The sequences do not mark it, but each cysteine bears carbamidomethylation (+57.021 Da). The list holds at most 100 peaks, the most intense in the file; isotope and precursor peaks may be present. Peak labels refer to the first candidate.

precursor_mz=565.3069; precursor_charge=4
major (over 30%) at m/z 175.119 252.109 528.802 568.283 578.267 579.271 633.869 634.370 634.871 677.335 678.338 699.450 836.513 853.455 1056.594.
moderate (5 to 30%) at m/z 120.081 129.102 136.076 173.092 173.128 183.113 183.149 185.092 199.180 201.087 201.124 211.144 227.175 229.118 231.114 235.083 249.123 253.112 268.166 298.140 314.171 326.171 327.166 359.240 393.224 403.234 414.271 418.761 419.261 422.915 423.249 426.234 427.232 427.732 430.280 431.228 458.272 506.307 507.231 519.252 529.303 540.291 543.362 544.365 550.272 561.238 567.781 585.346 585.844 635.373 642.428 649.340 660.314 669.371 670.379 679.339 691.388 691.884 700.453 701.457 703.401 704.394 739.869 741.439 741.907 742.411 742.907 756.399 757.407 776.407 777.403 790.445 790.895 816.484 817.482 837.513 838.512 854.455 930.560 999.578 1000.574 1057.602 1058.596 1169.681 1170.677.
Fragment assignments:
y(1)	175.12
y(3)	359.24
y(4)	430.28
y(5)	543.36
y(6)	642.43
y(7)	699.45
y(8)	836.51
y(8)^2	418.76
y(9)	999.58
y(10)	1056.59
y(10)^2	528.80
y(11)	1169.68
y(11)^2	585.35
y(12)^2	633.87
y(12)^3	422.92
y(13)^2	691.39
y(14)^2	741.91
b(2)	252.11
b(5)	507.23
b(6)	578.27
b(7)	677.34
b(8)	776.41
b(2)-17	235.08
b(6)-17	561.24
b(7)-17	660.31
a(6)	550.27
a(7)	649.34
int(VT-28)	173.13
int(VT-18)	183.11
int(PL-28)	183.15
int(PS)	185.09
int(VT)	201.12
int(PL)	211.14
int(PLG)	268.17
int(DPL)	326.17
int(PSAA)	327.17
int(PSAAV)	426.23
int(PLGY)	431.23
int(PLGYH)	568.28
Y immonium	136.08
b(2) isotope	253.11
y(8)^2 isotope	419.26
y(12)^3 isotope	423.25
y(10)^2 isotope	529.30
y(5) isotope	544.37
b(6) isotope	579.27
y(11)^2 isotope	585.84
y(12)^2 isotope	634.37
y(12)^2 2nd isotope	634.87
y(12)^2 3rd isotope	635.37
b(7) isotope	678.34
b(7) 2nd isotope	679.34
y(13)^2 isotope	691.88
y(7) isotope	700.45
y(7) 2nd isotope	701.46
y(14)^2 isotope	742.41
y(14)^2 2nd isotope	742.91
b(8) isotope	777.40
y(8) isotope	837.51
y(8) 2nd isotope	838.51
y(9) isotope	1000.57
y(10) isotope	1057.60
y(10) 2nd isotope	1058.60
y(11) isotope	1170.68
Peptide: NHPSAAVVTDPLGYHGVLAALR - very high
Chemical formula: C101H160N30O29; Monoisotopic mass: 2257.1967 Da; Error: +0.8 ppm; Share of listed intensity explained: 74%; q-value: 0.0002; Organism: Mycobacterium tuberculosis; Precursor neutral mass: 2257.198 Da; Residues whose order the peaks leave open: N1-H2, P3-A5, A20-L21

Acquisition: Source organism: Mycobacterium tuberculosis TBR27. Recorded for this sample: material: inner membrane domain fraction; medium: Middlebrook 7H9 with OADC. Digest: trypsin. Note that the instrument was Q Exactive.